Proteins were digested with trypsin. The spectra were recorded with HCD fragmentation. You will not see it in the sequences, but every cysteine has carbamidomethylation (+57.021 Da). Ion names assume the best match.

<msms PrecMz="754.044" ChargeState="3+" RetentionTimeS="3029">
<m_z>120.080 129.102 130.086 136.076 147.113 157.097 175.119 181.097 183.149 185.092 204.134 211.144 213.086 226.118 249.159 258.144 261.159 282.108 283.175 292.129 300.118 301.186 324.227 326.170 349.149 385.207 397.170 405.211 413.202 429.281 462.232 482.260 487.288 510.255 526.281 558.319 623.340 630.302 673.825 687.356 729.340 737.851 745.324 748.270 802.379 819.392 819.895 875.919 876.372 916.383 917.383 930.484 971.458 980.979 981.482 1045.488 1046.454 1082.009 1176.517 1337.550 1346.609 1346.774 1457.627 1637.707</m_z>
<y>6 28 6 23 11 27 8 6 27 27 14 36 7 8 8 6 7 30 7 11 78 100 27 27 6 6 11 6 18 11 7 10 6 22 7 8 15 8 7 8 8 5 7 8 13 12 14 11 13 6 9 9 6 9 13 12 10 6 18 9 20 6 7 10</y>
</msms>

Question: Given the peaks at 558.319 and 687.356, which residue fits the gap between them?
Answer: Gap of 129.037 observed, consistent with residue mass 129.043 for glutamate (E).

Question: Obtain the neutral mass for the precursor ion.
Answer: 2259.110 Da, the result of (m/z minus 1.00728) times 3.

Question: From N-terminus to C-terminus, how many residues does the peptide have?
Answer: Residue count: 20.

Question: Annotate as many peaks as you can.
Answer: y1 147.11, y2 204.13, y3 301.19, y4 429.28, y5 558.32, y6 687.36, y7 802.38, y8 930.48, y12++ 673.83, y13++ 737.85, y14++ 819.39, b2 185.09, b3 300.12, b4 397.17, b5 510.26, b6 623.34, y1-H2O 129.10, y1-NH3 130.09, y3-H2O 283.18, y13-NH3++ 729.34, b3-H2O 282.11, b17-H2O++ 971.46, a2 157.10, a5 482.26, int. PI-CO 183.15, int. PI 211.14, int. DP 213.09, int. EK 258.14, int. YQ 292.13, int. PII 324.23, int. DPI 326.17, int. YQG 349.15, int. IYQ 405.21, int. SDPI 413.20, int. IYQG 462.23, int. PIIY 487.29, immonium Y 136.08, y14++ 13C 819.90

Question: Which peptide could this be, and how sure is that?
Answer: PSDPIIYQGIMDKDEEKPGK
Probability: 99%

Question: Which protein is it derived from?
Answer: Tenascin-X (TNXB, P22105), residues 1039 to 1058.